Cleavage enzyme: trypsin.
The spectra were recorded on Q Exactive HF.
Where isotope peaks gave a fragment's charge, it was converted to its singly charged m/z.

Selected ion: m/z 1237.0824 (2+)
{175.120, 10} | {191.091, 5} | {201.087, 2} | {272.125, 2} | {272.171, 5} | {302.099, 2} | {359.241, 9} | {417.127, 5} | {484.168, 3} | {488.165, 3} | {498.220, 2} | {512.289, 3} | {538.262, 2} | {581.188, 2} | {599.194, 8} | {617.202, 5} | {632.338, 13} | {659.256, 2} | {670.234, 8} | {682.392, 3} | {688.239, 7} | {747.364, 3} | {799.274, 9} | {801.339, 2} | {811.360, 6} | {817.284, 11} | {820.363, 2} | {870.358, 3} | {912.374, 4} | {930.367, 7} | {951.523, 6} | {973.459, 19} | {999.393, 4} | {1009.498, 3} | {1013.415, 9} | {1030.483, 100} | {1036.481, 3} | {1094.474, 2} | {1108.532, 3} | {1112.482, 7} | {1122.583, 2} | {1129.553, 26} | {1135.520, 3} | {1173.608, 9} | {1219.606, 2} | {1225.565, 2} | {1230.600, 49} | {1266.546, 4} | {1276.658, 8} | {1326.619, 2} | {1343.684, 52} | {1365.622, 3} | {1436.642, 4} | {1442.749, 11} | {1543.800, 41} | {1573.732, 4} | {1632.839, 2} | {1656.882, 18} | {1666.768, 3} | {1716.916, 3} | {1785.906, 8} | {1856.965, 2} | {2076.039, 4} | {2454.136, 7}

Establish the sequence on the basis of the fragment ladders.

Precursor m/z = 1237.0824, charge = 2+, neutral mass = 2472.150 Da.

Take water plus a proton (19.018) as the start and read the y series from the C-terminus:
y1 175.120: +156.102 = R
y3 359.241: +184.121 = perhaps A + L/I (order unknown)
y? 632.338: +273.097 = perhaps C(+57.02) + L/I, or S + W (order unknown)
y? 747.364: +115.026 = D
y? 973.459: +226.095 = perhaps E + P (order unknown)
y? 1030.483: +57.024 = G
y? 1129.553: +99.070 = V
y? 1230.600: +101.047 = T
y? 1343.684: +113.084 = L/I
y? 1442.749: +99.065 = V
y? 1543.800: +101.051 = T
y? 1656.882: +113.082 = L/I
y? 1856.965: +200.083 = perhaps A + E (order unknown)
From the last y ion up to MH+: 616.19 = residues left unassigned

b ladder from the N-terminus, baseline proton = 1.007:
b2 201.087: +200.080 = perhaps A + E (order unknown)
b3 272.125: +71.038 = A
b? 617.202: +345.077 = residues left unassigned
b? 688.239: +71.037 = A
b? 817.284: +129.045 = E
b? 930.367: +113.083 = L/I

Combined: {200.080}A{345.077}AELTVLTVG{226.095}D{273.097}{184.121}R. These steps give only the mass of each gap. I and L are not distinguished.

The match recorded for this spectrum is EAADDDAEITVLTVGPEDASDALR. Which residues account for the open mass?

Gap 200.080 -> EA (200.080)
Gap 345.077 -> DDD (345.081)
Gap 226.095 -> PE (226.095)
Gap 273.097 -> ASD (273.096)
Gap 184.121 -> AL (184.121)
Calculated mass 2472.150 Da; observed 2472.150 Da.

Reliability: 99%
Peak labels:
y1	175.120
b2	201.087
b3	272.125
internal-ADD	302.099
y3	359.241
internal-ADDD	417.127
b5-H2O	484.168
b6-H2O	599.194
b6	617.202
y6	632.338
b7-H2O	670.234
b7	688.239
y7	747.364
b8-H2O	799.274
b8	817.284
b9	930.367
y9	973.459
b10-H2O	1013.415
y10	1030.483
b11-H2O	1112.482
y11	1129.553
b12-H2O	1225.565
y12	1230.600
b13-H2O	1326.619
y13	1343.684
y14	1442.749
y15	1543.800
y16	1656.882
y18	1856.965